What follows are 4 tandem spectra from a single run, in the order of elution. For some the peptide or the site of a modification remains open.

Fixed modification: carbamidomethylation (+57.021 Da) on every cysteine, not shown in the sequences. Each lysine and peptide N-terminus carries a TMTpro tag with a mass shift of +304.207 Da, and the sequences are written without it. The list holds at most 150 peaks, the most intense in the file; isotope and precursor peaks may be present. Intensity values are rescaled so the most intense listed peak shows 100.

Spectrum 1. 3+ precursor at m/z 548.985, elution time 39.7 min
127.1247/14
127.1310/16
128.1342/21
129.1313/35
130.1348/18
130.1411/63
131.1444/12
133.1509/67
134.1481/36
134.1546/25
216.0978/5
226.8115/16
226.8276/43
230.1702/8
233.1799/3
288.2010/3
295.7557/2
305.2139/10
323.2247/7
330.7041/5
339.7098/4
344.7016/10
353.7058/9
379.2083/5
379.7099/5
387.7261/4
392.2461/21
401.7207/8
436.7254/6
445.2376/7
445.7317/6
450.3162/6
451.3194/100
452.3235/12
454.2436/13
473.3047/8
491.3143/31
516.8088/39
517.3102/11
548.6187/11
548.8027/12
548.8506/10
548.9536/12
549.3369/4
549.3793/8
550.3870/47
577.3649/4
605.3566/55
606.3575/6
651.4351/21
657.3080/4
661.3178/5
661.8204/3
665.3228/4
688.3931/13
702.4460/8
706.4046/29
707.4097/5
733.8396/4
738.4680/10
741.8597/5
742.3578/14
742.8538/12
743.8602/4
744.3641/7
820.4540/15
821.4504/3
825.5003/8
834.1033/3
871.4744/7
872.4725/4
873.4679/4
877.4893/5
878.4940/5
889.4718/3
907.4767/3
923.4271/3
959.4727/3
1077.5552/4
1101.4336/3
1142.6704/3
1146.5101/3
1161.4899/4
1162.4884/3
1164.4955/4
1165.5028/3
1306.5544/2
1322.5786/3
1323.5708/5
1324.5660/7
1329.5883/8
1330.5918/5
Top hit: SVNTNSSTVK
Match confidence: very high, 99%
Close rivals: n/a
Molecular formula: C57[13C]14H123N15[15N]4O24 | Monoisotopic mass: 1643.9339 Da | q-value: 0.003 | Species: Bdellovibrio bacteriovorus | Order not fixed by the main ion series: T8-V9
What each peak is:
127.1247 → reporter
127.1310 → reporter
128.1342 → reporter
129.1313 → reporter
130.1348 → reporter
130.1411 → reporter
131.1444 → reporter
133.1509 → reporter
134.1481 → reporter
134.1546 → reporter
216.0978 → int(NT)
305.2139 → intact tag
392.2461 → b1
451.3194 → y1
452.3235 → y1 M+1
473.3047 → b2-H2O
491.3143 → b2
577.3649 → a3
605.3566 → b3
606.3575 → b3 M+1
651.4351 → y3
688.3931 → b4-H2O
706.4046 → b4
707.4097 → b4 M+1
738.4680 → y4
820.4540 → b5
821.4504 → b5 M+1
825.5003 → y5
889.4718 → b6-H2O
907.4767 → b6
1077.5552 → b8-H2O

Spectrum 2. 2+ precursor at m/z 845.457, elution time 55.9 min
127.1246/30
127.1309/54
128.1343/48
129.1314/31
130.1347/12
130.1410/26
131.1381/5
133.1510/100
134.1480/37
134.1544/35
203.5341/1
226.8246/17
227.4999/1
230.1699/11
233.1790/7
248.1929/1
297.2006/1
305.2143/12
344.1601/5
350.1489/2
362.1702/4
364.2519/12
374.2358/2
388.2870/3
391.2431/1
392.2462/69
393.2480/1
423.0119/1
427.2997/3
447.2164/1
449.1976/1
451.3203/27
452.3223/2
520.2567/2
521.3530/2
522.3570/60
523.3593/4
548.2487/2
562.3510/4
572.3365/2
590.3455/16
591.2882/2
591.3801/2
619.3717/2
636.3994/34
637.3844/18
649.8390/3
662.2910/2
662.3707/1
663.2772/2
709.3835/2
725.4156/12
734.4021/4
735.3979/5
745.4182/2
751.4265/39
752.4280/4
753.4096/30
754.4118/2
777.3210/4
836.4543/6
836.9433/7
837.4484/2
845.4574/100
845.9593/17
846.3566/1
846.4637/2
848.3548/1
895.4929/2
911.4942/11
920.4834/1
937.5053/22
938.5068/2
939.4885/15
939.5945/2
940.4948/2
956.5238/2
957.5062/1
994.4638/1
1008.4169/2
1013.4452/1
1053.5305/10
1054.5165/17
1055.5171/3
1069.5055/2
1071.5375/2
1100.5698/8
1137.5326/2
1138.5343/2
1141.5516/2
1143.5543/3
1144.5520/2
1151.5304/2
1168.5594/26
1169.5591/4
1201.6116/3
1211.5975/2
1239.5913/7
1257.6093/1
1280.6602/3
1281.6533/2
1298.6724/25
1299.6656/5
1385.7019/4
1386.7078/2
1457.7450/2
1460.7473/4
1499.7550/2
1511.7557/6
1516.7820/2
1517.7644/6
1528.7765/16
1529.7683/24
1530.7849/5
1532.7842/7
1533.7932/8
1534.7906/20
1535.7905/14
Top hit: SPTYWNN[Deamidated]AK
Match confidence: moderate, 80%
Close rivals: SPTYWN[Deamidated]NAK (very low, 15%)
What each peak is, assuming the first:
127.1246 → reporter
127.1309 → reporter
128.1343 → reporter
129.1314 → reporter
130.1347 → reporter
130.1410 → reporter
131.1381 → reporter
133.1510 → reporter
134.1480 → reporter
134.1544 → reporter
305.2143 → intact tag
344.1601 → int(PTY-H2O)
350.1489 → int(YW)
362.1702 → int(PTY)
364.2519 → a1
392.2462 → b1
393.2480 → b1 M+1
451.3203 → y1
452.3223 → y1 M+1
522.3570 → y2
523.3593 → y2 M+1
548.2487 → int(PTYW)
562.3510 → a3
572.3365 → b3-H2O
590.3455 → b3
619.3717 → y3-H2O
637.3844 → y3
649.8390 → y8(2+)
662.2910 → int(PTYWN)
725.4156 → a4
734.4021 → y4-NH3
735.3979 → b4-H2O
751.4265 → y4
752.4280 → y4 M+1
753.4096 → b4
754.4118 → b4 M+1
777.3210 → int(PTYWNN[Deamidated])
836.4543 → p-H2O(2+)
836.9433 → p-NH3(2+)
837.4484 → p-NH3(2+) M+1
845.4574 → p(2+)
845.9593 → p(2+) M+1
846.4637 → p(2+) M+2
911.4942 → a5
920.4834 → y5-NH3
937.5053 → y5
938.5068 → y5 M+1
939.4885 → b5
940.4948 → b5 M+1
1053.5305 → b6
1100.5698 → y6
1151.5304 → b7-NH3
1168.5594 → b7
1169.5591 → b7 M+1
1201.6116 → y7
1211.5975 → a8
1239.5913 → b8
1280.6602 → y8-H2O
1281.6533 → y8-H2O M+1
1298.6724 → y8
1299.6656 → y8 M+1

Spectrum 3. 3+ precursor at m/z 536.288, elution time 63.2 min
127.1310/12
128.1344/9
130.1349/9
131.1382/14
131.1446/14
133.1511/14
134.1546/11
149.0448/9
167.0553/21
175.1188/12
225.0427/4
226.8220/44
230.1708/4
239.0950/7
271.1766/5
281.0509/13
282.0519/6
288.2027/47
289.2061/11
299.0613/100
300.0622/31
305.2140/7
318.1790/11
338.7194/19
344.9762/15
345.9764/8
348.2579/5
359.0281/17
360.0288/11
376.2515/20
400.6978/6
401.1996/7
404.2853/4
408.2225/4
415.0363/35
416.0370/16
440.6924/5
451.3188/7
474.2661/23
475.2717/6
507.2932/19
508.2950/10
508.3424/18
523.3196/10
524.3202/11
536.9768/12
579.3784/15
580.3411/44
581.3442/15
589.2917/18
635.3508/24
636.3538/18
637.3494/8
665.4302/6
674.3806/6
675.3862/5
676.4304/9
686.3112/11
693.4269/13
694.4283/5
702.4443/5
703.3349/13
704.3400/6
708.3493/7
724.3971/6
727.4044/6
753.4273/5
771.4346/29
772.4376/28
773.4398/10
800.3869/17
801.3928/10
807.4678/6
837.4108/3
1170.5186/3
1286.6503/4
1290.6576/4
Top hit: AFGLNPNN[Deamidated]GELR
Match confidence: very high, 99%
Close rivals: n/a
Molecular formula: C64[13C]7H112N18[15N]2O22 | Monoisotopic mass: 1605.8436 Da | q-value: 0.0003 | Species: Bdellovibrio bacteriovorus | Order not fixed by the main ion series: G9-E10
What each peak is:
127.1310 → reporter
128.1344 → reporter
130.1349 → reporter
131.1382 → reporter
131.1446 → reporter
133.1511 → reporter
134.1546 → reporter
175.1188 → y1
271.1766 → y2-NH3
288.2027 → y2
289.2061 → y2 M+1
305.2140 → intact tag
318.1790 → int(FGL)
348.2579 → a1
376.2515 → b1
400.6978 → y7(2+)
474.2661 → y4
475.2717 → y4 M+1
523.3196 → b2
580.3411 → b3
581.3442 → b3 M+1
589.2917 → y5
665.4302 → a4
686.3112 → y6-NH3
693.4269 → b4
694.4283 → b4 M+1
703.3349 → y6
704.3400 → y6 M+1
800.3869 → y7
801.3928 → y7 M+1
807.4678 → b5

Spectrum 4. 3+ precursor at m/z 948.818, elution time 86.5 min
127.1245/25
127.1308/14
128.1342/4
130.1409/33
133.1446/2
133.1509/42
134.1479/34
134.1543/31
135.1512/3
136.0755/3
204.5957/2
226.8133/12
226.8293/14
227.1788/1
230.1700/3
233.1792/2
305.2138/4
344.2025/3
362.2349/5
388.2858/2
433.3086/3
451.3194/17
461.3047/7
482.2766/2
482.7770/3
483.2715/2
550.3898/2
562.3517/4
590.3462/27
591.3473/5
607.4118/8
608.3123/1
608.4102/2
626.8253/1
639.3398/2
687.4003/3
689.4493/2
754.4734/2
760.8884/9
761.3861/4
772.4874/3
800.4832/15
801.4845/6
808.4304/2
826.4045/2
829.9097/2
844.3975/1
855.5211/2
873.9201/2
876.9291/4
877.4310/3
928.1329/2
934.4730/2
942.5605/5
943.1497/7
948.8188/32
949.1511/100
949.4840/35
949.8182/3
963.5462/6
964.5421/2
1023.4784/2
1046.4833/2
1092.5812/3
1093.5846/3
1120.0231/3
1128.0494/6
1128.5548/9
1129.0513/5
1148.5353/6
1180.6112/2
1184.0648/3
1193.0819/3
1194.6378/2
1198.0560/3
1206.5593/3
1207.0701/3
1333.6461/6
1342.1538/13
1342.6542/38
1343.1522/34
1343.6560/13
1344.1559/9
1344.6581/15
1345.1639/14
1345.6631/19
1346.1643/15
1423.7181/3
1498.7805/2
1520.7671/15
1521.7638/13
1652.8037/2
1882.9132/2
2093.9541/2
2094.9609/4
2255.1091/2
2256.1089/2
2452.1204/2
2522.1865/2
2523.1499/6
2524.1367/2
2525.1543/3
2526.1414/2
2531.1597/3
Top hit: GVEPIYETMPGWSESTFGVK and a sodium ion in place of a proton (+21.982 Da), position not fixed by the fragments
Match confidence: high, 90%
Close rivals: n/a
What each peak is:
127.1245 → reporter
127.1308 → reporter
128.1342 → reporter
130.1409 → reporter
133.1446 → reporter
133.1509 → reporter
134.1479 → reporter
134.1543 → reporter
135.1512 → reporter
136.0755 → immonium Y
305.2138 → intact tag
362.2349 → b1
433.3086 → a2
451.3194 → y1
461.3047 → b2
550.3898 → y2
562.3517 → a3
590.3462 → b3
591.3473 → b3 M+1
607.4118 → y3
608.4102 → y3 M+1
687.4003 → b4
754.4734 → y4
760.8884 → y11(2+)
761.3861 → y11(2+) M+1
772.4874 → a5
800.4832 → b5
801.4845 → b5 M+1
826.4045 → y12(2+)
855.5211 → y5
876.9291 → y13(2+)
877.4310 → y13(2+) M+1
942.5605 → y6
943.1497 → p-NH3(3+)
948.8188 → p(3+)
949.1511 → p(3+) M+1
949.4840 → p(3+) M+2
949.8182 → p(3+) M+3
963.5462 → b6
964.5421 → b6 M+1
1092.5812 → b7
1093.5846 → y7
1128.0494 → y17(2+)
1128.5548 → y17(2+) M+1
1129.0513 → y17(2+) M+2
1180.6112 → y8
1184.0648 → y18-NH3(2+)
1423.7181 → y10
1520.7671 → y11
1521.7638 → y11 M+1
2255.1091 → y17
2256.1089 → y17 M+1

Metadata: Protease for the digest: trypsin. Source instrument: Orbitrap Fusion Lumos.